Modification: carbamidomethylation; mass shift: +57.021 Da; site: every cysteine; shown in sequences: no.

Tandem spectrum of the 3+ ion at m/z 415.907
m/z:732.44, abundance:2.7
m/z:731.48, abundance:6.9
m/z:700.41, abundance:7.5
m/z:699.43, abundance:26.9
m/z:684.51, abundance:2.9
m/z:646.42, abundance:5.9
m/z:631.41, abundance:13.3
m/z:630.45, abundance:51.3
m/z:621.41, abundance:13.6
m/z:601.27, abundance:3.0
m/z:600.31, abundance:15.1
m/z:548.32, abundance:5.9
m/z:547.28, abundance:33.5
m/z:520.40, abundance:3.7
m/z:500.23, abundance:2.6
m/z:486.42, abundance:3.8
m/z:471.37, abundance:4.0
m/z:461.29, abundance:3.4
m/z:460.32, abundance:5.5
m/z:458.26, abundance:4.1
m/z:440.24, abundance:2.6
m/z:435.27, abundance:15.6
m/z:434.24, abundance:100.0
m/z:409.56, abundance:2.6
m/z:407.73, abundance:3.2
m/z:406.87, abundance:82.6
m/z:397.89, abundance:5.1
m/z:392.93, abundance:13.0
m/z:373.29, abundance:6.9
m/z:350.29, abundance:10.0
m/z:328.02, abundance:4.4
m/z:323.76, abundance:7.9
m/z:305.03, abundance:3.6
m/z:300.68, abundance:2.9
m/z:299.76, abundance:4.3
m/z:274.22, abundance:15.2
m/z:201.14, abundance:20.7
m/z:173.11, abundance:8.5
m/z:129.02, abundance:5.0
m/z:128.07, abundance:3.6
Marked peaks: y4 = 434.24, y5 = 547.28, y5++ = 274.22, y6 = 646.42, y6++ = 323.76, b5 = 471.37, b6 = 600.31, b7 = 699.43, b7++ = 350.29, b8++ = 406.87, y5 iso1 = 548.32, b6 iso1 = 601.27, b7 iso1 = 700.41
Best match: AKVTAEVLGETK (99%)
Modified residues: none
Elemental formula: C54H96N14O19
Intensity explained: 60%
Precursor neutral mass: 1244.699 Da
Residues the ladder does not order: A1-A5, G9-K12

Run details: The sample under study is from Cutibacterium granulosum DSM 20700. The sample was digested using trypsin. MS/MS on Orbitrap Fusion Lumos, fragmentation by CID. MS2 resolution: low (0.5 m/z tolerance).